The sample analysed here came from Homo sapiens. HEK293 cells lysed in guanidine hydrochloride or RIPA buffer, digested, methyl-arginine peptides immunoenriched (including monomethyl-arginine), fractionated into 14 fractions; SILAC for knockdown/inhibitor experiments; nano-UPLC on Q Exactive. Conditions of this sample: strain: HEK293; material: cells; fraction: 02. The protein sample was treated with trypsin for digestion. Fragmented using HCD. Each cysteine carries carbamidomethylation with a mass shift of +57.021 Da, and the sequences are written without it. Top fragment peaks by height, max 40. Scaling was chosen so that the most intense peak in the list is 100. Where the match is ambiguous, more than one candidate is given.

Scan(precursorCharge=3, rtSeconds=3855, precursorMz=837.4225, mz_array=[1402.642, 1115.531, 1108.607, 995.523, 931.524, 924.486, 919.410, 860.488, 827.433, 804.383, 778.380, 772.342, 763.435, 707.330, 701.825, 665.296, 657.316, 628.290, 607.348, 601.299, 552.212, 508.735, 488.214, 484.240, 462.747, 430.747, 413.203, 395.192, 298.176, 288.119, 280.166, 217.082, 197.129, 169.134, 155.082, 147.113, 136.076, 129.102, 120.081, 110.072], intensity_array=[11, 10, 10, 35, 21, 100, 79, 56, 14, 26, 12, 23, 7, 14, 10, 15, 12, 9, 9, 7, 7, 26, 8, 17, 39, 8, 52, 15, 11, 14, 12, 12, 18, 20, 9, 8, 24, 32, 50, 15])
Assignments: 147.11 [y1 +K] | 607.35 [y5] | 827.43 [y7 +GY] | 924.49 [y8 +P] | 462.75 [y8 2+] | 995.52 [y9 +A] | 1108.61 [y10 +I] | 772.34 [b7] | 919.41 [b8 +F] | 508.74 [b9 2+ +P] | 1115.53 [b10 +V] | 1402.64 [b13 +TDA] | 701.83 [b13 2+] | 129.10 [y1-H2O] | 763.44 [y7-CH4SO] | 860.49 [y8-CH4SO] | 430.75 [y8-CH4SO 2+] | 931.52 [y9-CH4SO] | 155.08 [internal PG] | 169.13 [internal PV-CO] | 197.13 [internal PV] | 217.08 [internal TD] | 280.17 [internal PVT-H2O] | 288.12 [internal TDA] | 298.18 [internal PVT] | 413.20 [internal PVTD] | 484.24 [internal PVTDA] | 552.21 [internal PGYSM[Oxidation]] | 657.32 [internal PHGFFA] | 665.30 [internal PGYSM[Oxidation]I] | 110.07 [imm. H] | 120.08 [imm. F] | 136.08 [imm. Y]
Candidate peptides:
1) DPHGFFAFPVTDAIAPGYSM[Oxidation]IIK [fairly confident, 90%]
Modified residues: oxidation on M20 | Elemental formula: C119H172N26O32S | Mass error: +4.2 ppm | Cleavages seen: 10 of 22 | Taxon: Homo sapiens | Measured neutral mass: 2509.246 Da